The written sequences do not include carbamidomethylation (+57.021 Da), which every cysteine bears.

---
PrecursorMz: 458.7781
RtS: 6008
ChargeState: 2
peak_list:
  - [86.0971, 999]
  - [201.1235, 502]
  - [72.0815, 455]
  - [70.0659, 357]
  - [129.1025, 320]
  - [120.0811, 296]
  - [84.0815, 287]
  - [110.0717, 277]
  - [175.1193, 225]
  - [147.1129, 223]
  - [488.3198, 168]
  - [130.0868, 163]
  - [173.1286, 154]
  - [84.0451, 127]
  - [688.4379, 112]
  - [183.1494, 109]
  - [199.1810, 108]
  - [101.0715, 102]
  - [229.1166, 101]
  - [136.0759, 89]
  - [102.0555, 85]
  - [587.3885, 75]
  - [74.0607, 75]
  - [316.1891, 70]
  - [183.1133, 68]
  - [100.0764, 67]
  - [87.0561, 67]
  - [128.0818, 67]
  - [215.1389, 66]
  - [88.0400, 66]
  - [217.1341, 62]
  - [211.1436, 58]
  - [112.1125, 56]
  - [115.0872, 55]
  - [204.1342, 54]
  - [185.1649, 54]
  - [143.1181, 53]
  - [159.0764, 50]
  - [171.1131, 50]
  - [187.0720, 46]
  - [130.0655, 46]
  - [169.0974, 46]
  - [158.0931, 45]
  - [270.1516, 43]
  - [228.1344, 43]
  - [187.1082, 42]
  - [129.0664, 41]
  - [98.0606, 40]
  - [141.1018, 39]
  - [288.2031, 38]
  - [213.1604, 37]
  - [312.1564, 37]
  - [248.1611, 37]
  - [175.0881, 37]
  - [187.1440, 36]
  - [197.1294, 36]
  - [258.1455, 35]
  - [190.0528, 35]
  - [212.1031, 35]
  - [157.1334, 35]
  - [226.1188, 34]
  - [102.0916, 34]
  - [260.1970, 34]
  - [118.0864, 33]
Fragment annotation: {"y1": 175.1193, "y2": 288.2031, "y4": 488.3198, "y5": 587.3885, "y6": 688.4379, "b2": 229.1166, "y1-NH3": 158.0931, "b3-H2O": 312.1564, "a1": 88.0400, "a2": 201.1235, "imm V": 72.0815, "imm T": 74.0607, "imm L/I": 86.0971}
Proposed sequence: DLTVTVLR (confidence 0.95)
Modifications: none
Chemical formula: C40H73N11O13
Error: +3.0 ppm
Cleavages seen: 5 of 7
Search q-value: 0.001
From protein: tRNA (guanine(26)-N(2))-dimethyltransferase (trm-1, Q23270)
Residues: 48-55
Taxon: Caenorhabditis elegans

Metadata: Species listed for the study: Caenorhabditis elegans and Homo sapiens. Cleaved with trypsin. Instrument: Q Exactive HF; fragmentation: HCD.